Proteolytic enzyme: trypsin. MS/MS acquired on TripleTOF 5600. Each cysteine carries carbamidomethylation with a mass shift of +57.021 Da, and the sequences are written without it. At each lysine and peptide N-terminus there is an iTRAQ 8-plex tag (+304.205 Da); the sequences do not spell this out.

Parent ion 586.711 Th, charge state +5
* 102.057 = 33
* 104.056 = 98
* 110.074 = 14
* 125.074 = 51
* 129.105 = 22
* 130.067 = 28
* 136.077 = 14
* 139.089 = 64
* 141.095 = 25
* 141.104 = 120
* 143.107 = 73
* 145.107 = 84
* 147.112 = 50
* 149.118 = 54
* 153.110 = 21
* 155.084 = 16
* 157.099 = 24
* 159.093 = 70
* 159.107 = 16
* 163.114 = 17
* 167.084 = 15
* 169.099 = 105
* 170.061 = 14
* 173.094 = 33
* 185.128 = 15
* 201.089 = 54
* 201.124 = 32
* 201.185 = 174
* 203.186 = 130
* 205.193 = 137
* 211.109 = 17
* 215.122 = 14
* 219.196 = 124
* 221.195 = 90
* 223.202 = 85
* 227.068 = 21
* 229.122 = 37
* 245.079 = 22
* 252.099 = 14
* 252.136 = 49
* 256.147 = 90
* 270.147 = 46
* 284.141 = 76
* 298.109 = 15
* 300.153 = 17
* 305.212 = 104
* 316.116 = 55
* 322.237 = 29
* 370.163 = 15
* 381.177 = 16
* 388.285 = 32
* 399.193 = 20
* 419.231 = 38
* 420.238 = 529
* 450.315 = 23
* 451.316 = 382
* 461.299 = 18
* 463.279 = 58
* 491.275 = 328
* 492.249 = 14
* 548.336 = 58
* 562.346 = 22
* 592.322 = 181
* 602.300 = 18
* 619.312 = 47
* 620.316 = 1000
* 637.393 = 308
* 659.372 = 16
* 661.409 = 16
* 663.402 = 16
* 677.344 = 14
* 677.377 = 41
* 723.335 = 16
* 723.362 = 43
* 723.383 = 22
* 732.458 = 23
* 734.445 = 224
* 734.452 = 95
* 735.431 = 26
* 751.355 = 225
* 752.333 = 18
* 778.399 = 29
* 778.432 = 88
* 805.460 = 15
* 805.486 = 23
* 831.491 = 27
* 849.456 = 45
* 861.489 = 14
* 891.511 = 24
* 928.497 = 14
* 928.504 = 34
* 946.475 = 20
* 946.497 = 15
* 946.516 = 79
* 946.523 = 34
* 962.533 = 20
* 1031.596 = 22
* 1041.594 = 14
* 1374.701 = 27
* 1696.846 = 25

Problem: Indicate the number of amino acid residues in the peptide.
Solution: Residue count: 18.

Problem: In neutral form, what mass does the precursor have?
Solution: By the relation M = (m/z − 1.00728) × 5, M is 2928.519 Da.

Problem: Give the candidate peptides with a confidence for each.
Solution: DAEMPATEKDLAEDAPWK
Probability correct: 99%

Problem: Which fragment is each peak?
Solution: y1 at 451.316 | y2 at 637.393 | y3 at 734.452 | y4 at 805.486 | b1 at 420.238 | b2 at 491.275 | b3 at 620.316 | b4 at 751.355 | b10 at 1696.846 | y11-H2O^2+ at 946.523 | b3-H2O at 602.300 | a2 at 463.279 | a3 at 592.322 | a4 at 723.362 | internal LA at 185.128 | internal DLA at 300.153 | internal KD at 548.336 | internal EK at 562.346 | internal EKD at 677.377 | internal PATEKD at 946.516 | immonium W at 159.093 | intact tag at 305.212

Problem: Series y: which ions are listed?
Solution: y1, y2, y3 and y4.